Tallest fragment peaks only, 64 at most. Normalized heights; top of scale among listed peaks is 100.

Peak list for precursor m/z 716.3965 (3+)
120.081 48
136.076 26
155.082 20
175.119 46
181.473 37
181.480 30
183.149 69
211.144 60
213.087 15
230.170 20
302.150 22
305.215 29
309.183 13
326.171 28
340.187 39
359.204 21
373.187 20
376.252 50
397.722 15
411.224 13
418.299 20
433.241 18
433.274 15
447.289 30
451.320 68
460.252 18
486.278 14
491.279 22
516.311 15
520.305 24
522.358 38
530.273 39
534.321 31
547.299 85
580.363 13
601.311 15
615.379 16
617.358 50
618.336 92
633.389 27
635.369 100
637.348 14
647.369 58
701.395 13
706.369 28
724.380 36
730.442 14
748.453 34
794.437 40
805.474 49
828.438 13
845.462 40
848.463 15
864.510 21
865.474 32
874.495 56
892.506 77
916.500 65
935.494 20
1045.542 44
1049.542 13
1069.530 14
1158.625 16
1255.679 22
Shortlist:
1. (+304.21)-AASTLGSPLEAQVAPGFAR (99%)
Molecular formula: C89[13C]7H156N24[15N]2O29 | Theoretical neutral mass: 2146.1707 Da | Precursor mass error: -1.4 ppm | Backbone bonds with an ion: 15 of 18 | Protein match: Brain-enriched guanylate kinase-associated protein (Begain, Q68EF6) | Location: 351-369 | Protein's organism: Mus musculus | Precursor neutral mass: 2146.168 Da
Labelled peaks:
120.081 48 imm F
136.076 26 none
155.082 20 int PG
175.119 46 y1
181.473 37 none
181.480 30 none
183.149 69 int PL-CO
211.144 60 int PL
213.087 15 none
230.170 20 none
302.150 22 int PGF
305.215 29 intact tag
309.183 13 none
326.171 28 none
340.187 39 int PLE
359.204 21 y7(2+)
373.187 20 int APGF
376.252 50 b1
397.722 15 none
411.224 13 int PLEA
418.299 20 none
433.241 18 none
433.274 15 none
447.289 30 b2
451.320 68 none
460.252 18 none
486.278 14 none
491.279 22 none
516.311 15 b3-H2O
520.305 24 none
522.358 38 none
530.273 39 y5-NH3
534.321 31 b3
547.299 85 y5
580.363 13 none
601.311 15 y6-NH3
615.379 16 none
617.358 50 b4-H2O
618.336 92 y6
633.389 27 none
635.369 100 b4
637.348 14 none
647.369 58 none
701.395 13 none
706.369 28 none
724.380 36 none
730.442 14 b5-H2O
748.453 34 b5
794.437 40 none
805.474 49 b6
828.438 13 y8-NH3
845.462 40 y8
848.463 15 none
864.510 21 a7
865.474 32 none
874.495 56 b7-H2O
892.506 77 b7
916.500 65 y9
935.494 20 none
1045.542 44 y10
1049.542 13 none
1069.530 14 none
1158.625 16 y11
1255.679 22 y12

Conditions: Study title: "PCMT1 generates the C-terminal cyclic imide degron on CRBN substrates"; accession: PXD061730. Species listed for the study: Homo sapiens and Mus musculus. Sample conditions: run type: fraction series; material: hippocampus; tmt channels: wild type and Crbn knockout mice (4 each); fraction: 14. The peptides result from digestion with trypsin. Mass spectrometer: Orbitrap Eclipse. Fragmentation method: HCD.